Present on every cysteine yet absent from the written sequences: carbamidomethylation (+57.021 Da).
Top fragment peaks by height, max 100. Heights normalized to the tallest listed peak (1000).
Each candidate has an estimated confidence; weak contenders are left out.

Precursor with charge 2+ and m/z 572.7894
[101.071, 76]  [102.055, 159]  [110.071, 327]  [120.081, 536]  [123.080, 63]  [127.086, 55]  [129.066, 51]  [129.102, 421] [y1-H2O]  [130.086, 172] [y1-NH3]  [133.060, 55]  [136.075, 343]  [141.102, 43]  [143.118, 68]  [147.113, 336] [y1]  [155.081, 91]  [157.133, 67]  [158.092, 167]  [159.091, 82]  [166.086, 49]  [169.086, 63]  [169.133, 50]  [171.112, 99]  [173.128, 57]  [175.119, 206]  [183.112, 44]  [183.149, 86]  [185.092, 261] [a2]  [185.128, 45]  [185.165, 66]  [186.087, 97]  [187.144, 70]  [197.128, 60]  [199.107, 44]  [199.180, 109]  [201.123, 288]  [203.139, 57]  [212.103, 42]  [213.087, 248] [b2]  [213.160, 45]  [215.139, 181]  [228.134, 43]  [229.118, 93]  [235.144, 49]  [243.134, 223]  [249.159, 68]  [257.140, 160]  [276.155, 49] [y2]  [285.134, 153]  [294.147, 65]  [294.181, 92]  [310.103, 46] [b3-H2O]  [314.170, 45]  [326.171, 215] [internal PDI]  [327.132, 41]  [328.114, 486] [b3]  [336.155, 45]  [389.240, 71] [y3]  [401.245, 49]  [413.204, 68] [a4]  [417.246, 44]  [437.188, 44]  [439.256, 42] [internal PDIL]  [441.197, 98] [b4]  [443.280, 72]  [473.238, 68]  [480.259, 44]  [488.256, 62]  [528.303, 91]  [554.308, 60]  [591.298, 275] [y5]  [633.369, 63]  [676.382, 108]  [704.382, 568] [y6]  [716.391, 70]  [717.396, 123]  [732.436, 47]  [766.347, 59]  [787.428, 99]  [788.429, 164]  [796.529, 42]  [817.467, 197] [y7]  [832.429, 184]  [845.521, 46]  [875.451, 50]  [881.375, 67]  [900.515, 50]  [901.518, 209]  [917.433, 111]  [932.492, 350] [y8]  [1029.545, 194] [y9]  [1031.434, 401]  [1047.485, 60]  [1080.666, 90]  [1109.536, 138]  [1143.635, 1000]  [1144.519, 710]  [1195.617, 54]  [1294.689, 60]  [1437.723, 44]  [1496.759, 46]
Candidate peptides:
#1 DPDILSDLQ(deam)K | very high
Monoisotopic mass: 1143.5659 Da
Precursor error: -1.5 ppm
Share of listed intensity explained: 30%
Bonds covered: 8 of 9
Observed mass: 1143.564 Da
Stretches of unproven order: S6-D7

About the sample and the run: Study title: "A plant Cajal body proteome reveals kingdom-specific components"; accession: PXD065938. The sample analysed here came from Nicotiana benthamiana. Conditions of this sample: material: leaf nuclear fractions and isolated Cajal bodies; extract: fluorescence-activated sorted nuclei and particles, crosslink reversed; method: label-free, Orbitrap Exploris 480, top20 HCD; pooled peak list. The digesting enzyme was trypsin. Note that fragments of known charge are reported as if singly charged.